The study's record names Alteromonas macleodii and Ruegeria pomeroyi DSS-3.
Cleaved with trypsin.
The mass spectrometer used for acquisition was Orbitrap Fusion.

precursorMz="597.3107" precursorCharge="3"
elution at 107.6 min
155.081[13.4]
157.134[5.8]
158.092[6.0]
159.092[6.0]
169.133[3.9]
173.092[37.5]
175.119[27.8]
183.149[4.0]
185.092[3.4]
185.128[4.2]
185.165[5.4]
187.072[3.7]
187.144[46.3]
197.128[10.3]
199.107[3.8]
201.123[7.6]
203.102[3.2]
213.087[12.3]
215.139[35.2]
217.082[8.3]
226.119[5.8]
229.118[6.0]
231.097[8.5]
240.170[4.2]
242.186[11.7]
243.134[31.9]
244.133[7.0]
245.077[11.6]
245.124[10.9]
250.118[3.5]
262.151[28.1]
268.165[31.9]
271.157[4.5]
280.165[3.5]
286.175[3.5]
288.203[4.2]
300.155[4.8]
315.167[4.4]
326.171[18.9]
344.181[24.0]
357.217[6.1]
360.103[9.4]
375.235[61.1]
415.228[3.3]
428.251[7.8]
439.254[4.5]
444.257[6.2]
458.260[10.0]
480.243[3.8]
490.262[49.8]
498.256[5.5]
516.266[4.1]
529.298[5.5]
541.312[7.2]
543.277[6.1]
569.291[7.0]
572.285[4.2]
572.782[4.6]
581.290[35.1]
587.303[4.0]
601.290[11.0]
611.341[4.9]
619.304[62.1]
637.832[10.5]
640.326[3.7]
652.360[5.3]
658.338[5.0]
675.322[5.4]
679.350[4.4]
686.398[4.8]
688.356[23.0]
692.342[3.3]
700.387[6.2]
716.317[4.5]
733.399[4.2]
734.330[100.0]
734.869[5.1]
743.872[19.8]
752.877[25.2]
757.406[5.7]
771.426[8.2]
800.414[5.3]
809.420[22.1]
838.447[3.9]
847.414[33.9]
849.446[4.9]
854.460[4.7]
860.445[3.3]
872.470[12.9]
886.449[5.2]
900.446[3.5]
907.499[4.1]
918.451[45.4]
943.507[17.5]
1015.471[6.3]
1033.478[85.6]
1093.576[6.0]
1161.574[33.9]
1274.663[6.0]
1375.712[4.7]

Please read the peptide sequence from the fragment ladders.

For the precursor at m/z 597.3107 in charge state 3+, the neutral mass is 1788.910 Da.

y series, read from the C-terminus, beginning at water plus a proton (19.018):
y1 175.119: +156.101 = R
y2 262.151: +87.032 = S
y3 375.235: +113.084 = L/I
y4 490.262: +115.027 = D
y5 619.304: +129.042 = E
y6 734.330: +115.026 = D
y7 847.414: +113.084 = L/I
y8 918.451: +71.037 = A
y9 1033.478: +115.027 = D
y10 1161.574: +128.096 = K
y11 1274.663: +113.089 = L/I
y12 1375.712: +101.049 = T
Subtract the last y ion from the whole peptide (MH+): 414.21 = a gap that this step does not resolve

Beginning at a proton (1.007), read the b ions from the N-terminus:
b2 173.092: +172.085 = maybe A + T; order not shown
b3 286.175: +113.083 = L/I
b5 516.266: +230.091 = maybe E + T, or M + V; order not shown
b 872.470: +356.204 = a gap that this step does not resolve
b 943.507: +71.037 = A

b 286.175 plus y 1375.712 differs from the neutral mass plus two protons by 129.04 = E

These steps get as far as [172.085]LETLKDALDEDLSR, leaving the gaps open. Leu and Ile weigh the same, so both are written L.

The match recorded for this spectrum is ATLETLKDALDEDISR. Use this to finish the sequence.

172.085 = AT (calculated 172.085)
Calculated mass 1788.911 Da; observed 1788.910 Da.

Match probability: 99%
Peak assignments:
734.330 y_6+
1033.478 y_9+
619.304 y_5+
375.235 y_3+
490.262 y_4+
187.144 internal TL-CO
918.451 y_8+
173.092 b_2+
215.139 internal TL
581.290 y_10++
1161.574 y_10+
847.414 y_7+
268.165 b_3-H2O+
243.134 internal LE
262.151 y_2+
175.119 y_1+
752.877 y_13++
344.181 internal TLE
688.356 y_12++
809.420 y_14++
743.872 y_13-H2O++
326.171 internal TLE-H2O
943.507 b_9+
155.081 b_2-H2O+
872.470 b_8+
213.087 internal ET-H2O
242.186 internal LK
245.077 internal DE
601.290 y_5-H2O+
245.124 y_2-NH3+
637.832 y_11++
197.128 internal TL-H2O
458.260 internal TLKD
360.103 internal DED
231.097 internal ET
217.082 internal DE-CO
428.251 internal LKDA
201.123 internal IS
1015.471 y_9-H2O+
229.118 internal LD
1274.663 y_11+
158.092 y_1-NH3+
157.134 internal AL-CO
498.256 b_5-H2O+
800.414 y_14-H2O++
611.341 b_6-H2O+
300.155 internal DAL
1375.712 y_12+
854.460 b_8-H2O+
572.782 y_10-NH3++
716.317 y_6-H2O+
679.350 y_12-H2O++
315.167 internal KDA
185.128 internal AL
572.285 y_10-H2O++
516.266 b_5+
187.072 internal DA
286.175 b_3+
900.446 y_8-H2O+
203.102 internal ET-CO